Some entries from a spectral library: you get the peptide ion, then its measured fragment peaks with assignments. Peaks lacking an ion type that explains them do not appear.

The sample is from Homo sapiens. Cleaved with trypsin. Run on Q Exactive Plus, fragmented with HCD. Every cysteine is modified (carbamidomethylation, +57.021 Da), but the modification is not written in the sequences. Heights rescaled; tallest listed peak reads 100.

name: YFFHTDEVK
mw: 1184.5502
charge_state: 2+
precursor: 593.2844
ions:
  102.056: 9  # imm(E)
  110.072: 40  # imm(H)
  120.081: 65  # imm(F)
  129.102: 50  # y1-H2O
  130.086: 27  # y1-NH3
  136.076: 100  # imm(Y)
  147.113: 36  # y1
  246.181: 19  # y2
  283.144: 53  # a2
  285.134: 12  # internal-FH
  311.138: 18  # b2
  346.124: 4  # internal-TDE
  354.140: 4  # internal-HTD
  357.213: 7  # y3-H2O
  364.682: 11  # y6++
  438.218: 11  # y7++
  483.183: 5  # internal-HTDE
  490.248: 5  # y4
  511.748: 7  # y8++
  591.299: 18  # y5
  710.344: 5  # y6-H2O
  711.322: 5  # y6-NH3
  728.355: 22  # y6
  811.349: 4  # b6
  875.424: 22  # y7
  940.380: 7  # b7
  1022.480: 7  # y8
Reliability: 0.99

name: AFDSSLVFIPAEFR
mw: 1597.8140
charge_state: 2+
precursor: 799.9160
ions:
  120.081: 100  # imm(F)
  175.120: 14  # y1
  191.117: 16  # a2
  203.067: 13  # internal-DS
  219.113: 13  # b2
  263.102: 10  # internal-FD
  277.118: 10  # internal-EF
  322.187: 36  # y2
  334.139: 11  # b3
  619.324: 55  # y5
  621.280: 8  # b6
  879.470: 99  # y7
  978.540: 55  # y8
  1265.689: 10  # y11
Reliability: 0.99

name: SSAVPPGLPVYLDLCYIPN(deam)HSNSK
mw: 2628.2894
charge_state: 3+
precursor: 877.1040
ions:
  110.071: 3  # imm(H)
  133.043: 6  # imm(C(cam))
  136.076: 33  # imm(Y)
  147.112: 5  # y1
  155.081: 3  # internal-PG
  157.061: 23  # b2-H2O
  228.098: 100  # b3-H2O
  234.145: 3  # y2
  246.108: 59  # b3
  252.134: 2  # internal-PPG
  268.165: 5  # internal-AVP
  317.182: 21  # a4
  345.176: 15  # b4
  365.218: 21  # internal-AVPP
  392.682: 10  # y7++
  435.217: 7  # y4
  437.179: 2  # internal-PN(deam)HS
  561.334: 5  # internal-PPGLPV
  572.280: 23  # y5
  588.304: 3  # internal-PVYLD
  687.309: 2  # y6
  766.349: 10  # y7-H2O
  784.355: 62  # y7
  897.439: 2  # y8
  1060.501: 3  # y9
  1094.531: 3  # y19++
  1134.064: 6  # y20-H2O++
  1143.064: 31  # y20++
Reliability: 0.95

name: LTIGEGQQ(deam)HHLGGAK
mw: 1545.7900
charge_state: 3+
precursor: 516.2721
ions:
  101.072: 16  # imm(Q)
  102.056: 16  # imm(E)
  110.072: 30  # imm(H)
  129.102: 43  # y1-H2O
  130.086: 22  # y1-NH3
  147.113: 37  # y1
  158.092: 4  # internal-GQ-CO
  159.076: 8  # internal-GE-CO
  171.113: 8  # internal-IG
  186.087: 11  # internal-GQ
  187.071: 17  # internal-GE
  187.144: 86  # a2
  197.128: 20  # b2-H2O
  201.123: 5  # y2-NH3
  215.139: 89  # b2
  218.149: 5  # y2
  228.133: 5  # internal-LGG
  275.170: 12  # y3
  332.193: 27  # y4
  445.276: 13  # y5
  572.780: 5  # y11-H2O++
  581.784: 12  # y11++
  601.290: 12  # y12-H2O++
  610.295: 100  # y12++
  657.834: 4  # y13-H2O++
  658.328: 9  # y13-NH3++
  666.838: 39  # y13++
  708.347: 4  # y14-H2O++
  717.356: 16  # y14++
  719.393: 12  # y7
  848.435: 4  # y8
  1033.514: 12  # y10
  1219.569: 13  # y12
Reliability: 0.90
Alternatives: LTIGEGQ(deam)QHHLGGAK (prob. 0.05)

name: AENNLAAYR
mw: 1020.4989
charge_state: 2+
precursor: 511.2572
ions:
  102.055: 20  # imm(E)
  136.075: 9  # imm(Y)
  158.092: 4  # y1-NH3
  173.092: 56  # a2
  175.119: 28  # y1
  201.086: 30  # b2
  226.082: 6  # internal-EN-H2O
  229.093: 14  # internal-NN
  244.093: 4  # internal-EN
  315.129: 5  # b3
  321.156: 9  # y2-NH3
  338.182: 16  # y2
  342.177: 7  # internal-NNL
  392.193: 3  # y3-NH3
  402.704: 3  # y7-NH3++
  409.219: 39  # y3
  412.145: 8  # b4-NH3
  413.212: 3  # internal-NNLA
  429.173: 7  # b4
  463.228: 4  # y4-NH3
  480.257: 100  # y4
  514.261: 3  # a5
  525.231: 4  # b5-NH3
  542.256: 5  # b5
  593.341: 34  # y5
  690.359: 5  # y6-NH3
  707.382: 27  # y6
  804.397: 15  # y7-NH3
  821.425: 61  # y7
  932.454: 4  # y8-H2O
  933.441: 4  # y8-NH3
Reliability: 0.99